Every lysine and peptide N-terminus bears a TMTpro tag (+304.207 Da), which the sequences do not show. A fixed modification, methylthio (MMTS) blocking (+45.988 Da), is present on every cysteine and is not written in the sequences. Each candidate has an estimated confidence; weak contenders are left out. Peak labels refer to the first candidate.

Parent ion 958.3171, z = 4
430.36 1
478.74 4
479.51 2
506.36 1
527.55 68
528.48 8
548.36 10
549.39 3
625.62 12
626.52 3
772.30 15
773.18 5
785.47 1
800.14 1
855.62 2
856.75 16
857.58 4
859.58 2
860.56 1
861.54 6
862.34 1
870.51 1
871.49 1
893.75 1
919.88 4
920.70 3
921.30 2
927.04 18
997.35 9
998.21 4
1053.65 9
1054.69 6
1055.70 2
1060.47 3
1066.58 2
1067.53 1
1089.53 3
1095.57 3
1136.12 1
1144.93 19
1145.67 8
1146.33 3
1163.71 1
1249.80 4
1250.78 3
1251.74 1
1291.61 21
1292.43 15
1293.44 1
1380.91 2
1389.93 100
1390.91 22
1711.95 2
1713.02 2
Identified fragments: 548.36: y2, 859.58: y5, 478.74: y6^2, 1053.65: y7, 527.55: y7^2, 1249.80: y9, 625.62: y9^2, 772.30: y12^2, 919.88: y15^2, 1060.47: y18^2, 856.75: b10^2, 997.35: b13^2, 1144.93: b16^2, 1291.61: b19^2, 549.39: y2 13C, 860.56: y5 13C, 1054.69: y7 13C, 1250.78: y9 13C
Proposed peptides: {"KQPAFPASYIPPSPPTPPVPVPPPTLPK": 0.90}
Modified residues: only the fixed ones
Chemical formula: C166[13C]21H292N34[15N]6O44
Share of listed intensity explained: 47%
Cleavages seen: 8 of 27
From protein: Ras-associated and pleckstrin homology domains-containing protein 1 (RAPH1, Q70E73)

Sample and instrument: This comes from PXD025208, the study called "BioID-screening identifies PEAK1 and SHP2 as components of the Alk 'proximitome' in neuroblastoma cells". The sample originates from Homo sapiens. Peptides were produced with trypsin as the protease. Fragment spectra were generated by CID and measured on Orbitrap Fusion Lumos. Fragments were measured at unit resolution, so match them within 0.5 m/z.